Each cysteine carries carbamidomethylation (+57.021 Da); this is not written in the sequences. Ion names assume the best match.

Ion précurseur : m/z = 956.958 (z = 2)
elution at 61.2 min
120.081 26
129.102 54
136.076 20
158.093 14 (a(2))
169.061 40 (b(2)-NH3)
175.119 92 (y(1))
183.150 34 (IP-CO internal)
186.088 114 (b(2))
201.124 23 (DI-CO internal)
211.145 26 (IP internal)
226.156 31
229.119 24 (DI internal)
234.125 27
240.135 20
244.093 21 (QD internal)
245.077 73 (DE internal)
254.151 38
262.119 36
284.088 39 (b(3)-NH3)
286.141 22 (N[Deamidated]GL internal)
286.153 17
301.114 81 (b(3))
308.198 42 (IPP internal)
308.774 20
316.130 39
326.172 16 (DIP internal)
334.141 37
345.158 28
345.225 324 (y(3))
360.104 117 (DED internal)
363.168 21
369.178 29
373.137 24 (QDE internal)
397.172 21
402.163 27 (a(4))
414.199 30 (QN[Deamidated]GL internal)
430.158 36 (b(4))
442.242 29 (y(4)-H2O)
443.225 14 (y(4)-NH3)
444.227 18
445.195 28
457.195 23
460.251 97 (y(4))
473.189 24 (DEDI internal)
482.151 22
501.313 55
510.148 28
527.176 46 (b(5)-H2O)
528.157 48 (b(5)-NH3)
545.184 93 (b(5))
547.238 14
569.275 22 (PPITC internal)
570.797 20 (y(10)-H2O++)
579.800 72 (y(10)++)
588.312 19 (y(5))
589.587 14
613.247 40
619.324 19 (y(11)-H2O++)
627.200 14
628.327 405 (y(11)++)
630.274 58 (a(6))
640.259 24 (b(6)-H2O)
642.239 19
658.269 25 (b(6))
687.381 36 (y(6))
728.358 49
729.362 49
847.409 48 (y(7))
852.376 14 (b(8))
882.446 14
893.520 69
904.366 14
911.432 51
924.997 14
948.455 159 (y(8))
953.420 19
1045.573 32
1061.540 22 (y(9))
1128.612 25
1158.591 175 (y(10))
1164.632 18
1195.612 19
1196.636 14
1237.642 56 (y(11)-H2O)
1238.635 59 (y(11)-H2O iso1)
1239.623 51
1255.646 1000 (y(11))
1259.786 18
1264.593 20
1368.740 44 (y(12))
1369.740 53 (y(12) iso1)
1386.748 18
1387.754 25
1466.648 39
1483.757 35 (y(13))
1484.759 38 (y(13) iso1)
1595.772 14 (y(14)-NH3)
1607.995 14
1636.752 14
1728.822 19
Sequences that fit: {"GQDEDIPPITCVQN[Deamidated]GLR": 0.99}
Mods: deamidation on N14
Calculated mass: 1911.8996 Da
Intensity explained: 75%
Backbone bonds with an ion: 14 of 16
Protein match: Collagen alpha-1(I) chain (COL1A1, P02452)
Organism: Homo sapiens

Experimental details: organism=Homo sapiens. Sample details: clinical group: histologically normal; time: fetal; material: gut; extract: basic reversed-phase peptide fractionation; method: basic reversed-phase fractionation, LTQ Orbitrap Elite; fraction: 17. Spectra were acquired by HCD fragmentation.